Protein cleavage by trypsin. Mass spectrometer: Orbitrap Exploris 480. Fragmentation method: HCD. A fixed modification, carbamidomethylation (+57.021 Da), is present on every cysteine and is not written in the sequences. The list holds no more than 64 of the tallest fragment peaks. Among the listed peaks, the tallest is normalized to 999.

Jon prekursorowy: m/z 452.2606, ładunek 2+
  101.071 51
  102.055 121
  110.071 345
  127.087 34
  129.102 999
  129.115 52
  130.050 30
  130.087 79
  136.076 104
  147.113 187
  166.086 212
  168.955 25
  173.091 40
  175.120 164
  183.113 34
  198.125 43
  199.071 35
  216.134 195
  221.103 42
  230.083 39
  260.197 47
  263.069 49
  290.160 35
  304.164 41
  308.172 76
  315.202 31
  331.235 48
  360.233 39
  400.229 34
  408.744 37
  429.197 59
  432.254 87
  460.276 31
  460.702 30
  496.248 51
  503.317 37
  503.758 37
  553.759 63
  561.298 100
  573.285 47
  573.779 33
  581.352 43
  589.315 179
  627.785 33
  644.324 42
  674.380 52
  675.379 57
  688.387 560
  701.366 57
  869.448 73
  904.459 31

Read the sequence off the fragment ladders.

The 2+ precursor ion, m/z 452.2606, has neutral mass 902.507 Da.

y series, reading in from the C-terminus, initial value water plus a proton (19.018):
y1 147.113: +128.095 = K
y2 260.197: +113.084 = L/I
y3 331.235: +71.038 = A
y4 460.276: +129.041 = E
y5 589.315: +129.039 = E
y6 688.387: +99.072 = V
MH+ minus the last y ion: 215.13 = a mass that would fit K + S

Here is the b series, read from the N-terminus and starting from a proton (1.007):
b2 216.134: +215.127 = a mass that would fit K + S
b3 315.202: +99.068 = V
b5 573.285: +258.083 = possibly E + E
b6 644.324: +71.039 = A
How far from the last b ion to MH+ minus water? 241.18 = a mass that would fit K + L/I

Combined: {215.127}VEEALK. These steps give only the mass of each gap. Leu and Ile weigh the same, so both are written L.

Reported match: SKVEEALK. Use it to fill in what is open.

SK accounts for the 215.127 gap (calc. 215.127).
Total: 902.507 Da calculated, 902.507 Da from the precursor.

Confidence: 0.99
Labelled peaks:
y1-H2O 129.102
y6 688.387
b2 216.134
y1 147.113
y5 589.315
imm E 102.055
y1-NH3 130.087
int VEEA 429.197
y3 331.235
b5 573.285
y2 260.197
b2-H2O 198.125
b6 644.324
y7(2+) 408.744
y7-NH3(2+) 400.229
b3 315.202
y4 460.276